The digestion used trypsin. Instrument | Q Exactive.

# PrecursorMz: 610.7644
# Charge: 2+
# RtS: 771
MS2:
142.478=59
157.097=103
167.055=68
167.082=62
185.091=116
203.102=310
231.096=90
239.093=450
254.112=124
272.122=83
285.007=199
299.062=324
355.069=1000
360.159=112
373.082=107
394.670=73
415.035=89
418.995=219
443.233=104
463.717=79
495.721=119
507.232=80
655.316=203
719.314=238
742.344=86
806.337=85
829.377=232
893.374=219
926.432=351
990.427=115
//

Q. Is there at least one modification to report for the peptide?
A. Yes. The peptide carries the following: oxidation on M10.

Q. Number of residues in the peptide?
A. Residues: 11.

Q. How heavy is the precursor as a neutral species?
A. 1219.514 Da [(m/z − 1.00728) × 2].

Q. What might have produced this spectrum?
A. TEPSSPDQGM(+15.99)R
Match probability: 99%

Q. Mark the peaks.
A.
203.102 → a2+
231.096 → b2+
254.112 → int(PSS-H2O)
272.122 → int(PSS)
360.159 → y6++
394.670 → y7-H2O++
443.233 → y4-CH4SO+
463.717 → y9-CH4SO++
495.721 → y9++
507.232 → y4+
655.316 → y6-CH4SO+
719.314 → y6+
742.344 → y7-CH4SO+
806.337 → y7+
829.377 → y8-CH4SO+
893.374 → y8+
926.432 → y9-CH4SO+
990.427 → y9+

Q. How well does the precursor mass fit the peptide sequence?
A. Expected m/z 610.7642; deviation +0.3 ppm.